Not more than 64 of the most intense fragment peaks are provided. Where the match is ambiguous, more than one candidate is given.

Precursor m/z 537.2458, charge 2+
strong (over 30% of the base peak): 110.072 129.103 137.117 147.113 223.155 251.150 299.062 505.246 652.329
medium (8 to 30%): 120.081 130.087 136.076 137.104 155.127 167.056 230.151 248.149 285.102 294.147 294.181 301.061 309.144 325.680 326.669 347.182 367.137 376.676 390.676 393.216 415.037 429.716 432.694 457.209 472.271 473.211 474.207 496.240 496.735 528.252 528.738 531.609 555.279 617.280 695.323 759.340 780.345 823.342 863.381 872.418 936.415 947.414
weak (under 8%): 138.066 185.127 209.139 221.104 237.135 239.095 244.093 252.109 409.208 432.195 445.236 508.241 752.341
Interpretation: HLNHDYM[+15.9949]K
P(correct): 99%
Elemental formula: C46H68N14O14S; Calculated mass: 1072.4760 Da; Matched intensity: 52%; Protein: Protein Niban 1 (NIBAN1, Q9BZQ8); Species: Homo sapiens; Stretches of unproven order: H1-L2, N3-D5
Matched peaks: imm H = 110.072, y1-H2O+ = 129.103, y1-NH3+ = 130.087, imm Y = 136.076, y1+ = 147.113, a2+ = 223.155, y2-CH4SO+ = 230.151, b2+ = 251.150, y2+ = 294.147, b5++ = 309.144, b3-H2O+ = 347.182, internal NHD = 367.137, b6++ = 390.676, y3-CH4SO+ = 393.216, y3+ = 457.209, precursor-CH4SO++ = 505.246, y4-CH4SO+ = 508.241, precursor-NH3++ = 528.738, b5+ = 617.280, y6-CH4SO+ = 759.340, b6+ = 780.345, y6+ = 823.342, b7-CH4SO+ = 863.381

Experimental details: The origin of the sample is Homo sapiens. Sample details: material: formalin-fixed paraffin-embedded tumor tissue; clinical group: diffuse large B-cell lymphoma; mixed: patient tumor and super-SILAC cell line standard; extract: tryptic peptides, strong anion exchange fractionation. The digestion used trypsin. Method used for fragmentation: HCD.